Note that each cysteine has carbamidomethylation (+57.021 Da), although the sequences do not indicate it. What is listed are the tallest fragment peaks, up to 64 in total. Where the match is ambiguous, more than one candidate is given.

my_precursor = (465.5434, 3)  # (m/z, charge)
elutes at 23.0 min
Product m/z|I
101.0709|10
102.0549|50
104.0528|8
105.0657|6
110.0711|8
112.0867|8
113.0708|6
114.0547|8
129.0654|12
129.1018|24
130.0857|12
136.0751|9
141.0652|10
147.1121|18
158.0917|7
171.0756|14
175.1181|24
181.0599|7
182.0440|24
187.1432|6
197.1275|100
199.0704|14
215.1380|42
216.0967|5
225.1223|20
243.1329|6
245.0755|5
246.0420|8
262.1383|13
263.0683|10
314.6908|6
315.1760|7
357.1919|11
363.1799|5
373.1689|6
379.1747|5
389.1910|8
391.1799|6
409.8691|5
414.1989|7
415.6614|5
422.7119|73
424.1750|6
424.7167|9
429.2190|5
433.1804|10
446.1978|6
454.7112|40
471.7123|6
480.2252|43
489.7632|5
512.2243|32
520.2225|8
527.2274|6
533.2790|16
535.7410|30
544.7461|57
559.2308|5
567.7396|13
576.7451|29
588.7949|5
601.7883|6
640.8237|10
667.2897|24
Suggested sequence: ELEDMRQNGM(ox)R
How sure: medium, 80%
Also possible: ELEDM(ox)RQNGMR, very low, 15%
Protein match: E2 ubiquitin-conjugating enzyme (ube2l3a, A0A671TQB6)
Species: Sparus aurata
Annotation (best match): y1 175.1181 | y3 379.1747 | y6++ 389.1910 | y7++ 454.7112 | y8++ 512.2243 | y9++ 576.7451 | b2 243.1329 | y1-NH3 158.0917 | y3-CH4SO 315.1760 | y4-CH4SO 429.2190 | y6-CH4SO++ 357.1919 | y7-CH4SO++ 422.7119 | y7-NH3++ 446.1978 | y8-CH4SO++ 480.2252 | y9-CH4SO++ 544.7461 | y9-H2O++ 567.7396 | b2-H2O 225.1223 | a1 102.0549 | a2 215.1380 | immonium Q 101.0709 | immonium M 104.0528 | immonium R-NH3 112.0867

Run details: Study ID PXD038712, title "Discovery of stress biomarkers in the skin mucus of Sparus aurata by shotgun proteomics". Material from Sparus aurata was analysed. Peptides were produced with trypsin as the protease. Acquired on Q Exactive.